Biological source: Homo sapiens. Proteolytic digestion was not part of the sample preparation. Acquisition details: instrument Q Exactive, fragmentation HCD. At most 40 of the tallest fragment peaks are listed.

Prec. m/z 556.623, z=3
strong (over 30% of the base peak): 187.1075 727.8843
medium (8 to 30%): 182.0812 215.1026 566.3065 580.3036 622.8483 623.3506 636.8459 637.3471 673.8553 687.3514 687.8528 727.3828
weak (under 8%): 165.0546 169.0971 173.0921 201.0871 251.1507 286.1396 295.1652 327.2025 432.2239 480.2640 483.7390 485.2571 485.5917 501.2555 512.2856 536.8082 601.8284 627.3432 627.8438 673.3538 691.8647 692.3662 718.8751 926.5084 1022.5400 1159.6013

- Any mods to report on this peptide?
  The answer is no.

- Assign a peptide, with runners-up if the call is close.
  DVAEYKRLNFHLY
Probability: 99%
Not ruled out: none

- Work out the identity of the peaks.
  {"y1+": 182.0812, "y2+": 295.1652, "y3+": 432.2239, "y9++": 627.3432, "y10++": 691.8647, "y11++": 727.3828, "y11+++": 485.2571, "b2+": 215.1026, "b3+": 286.1396, "b11++": 687.3514, "y11-NH3++": 718.8751, "a2+": 187.1075, "int AE-CO": 173.0921, "int AE": 201.0871, "int HL": 251.1507, "y11+++ isotope": 485.5917, "y9++ isotope": 627.8438, "b11++ isotope": 687.8528, "y10++ isotope": 692.3662, "y11++ isotope": 727.8843}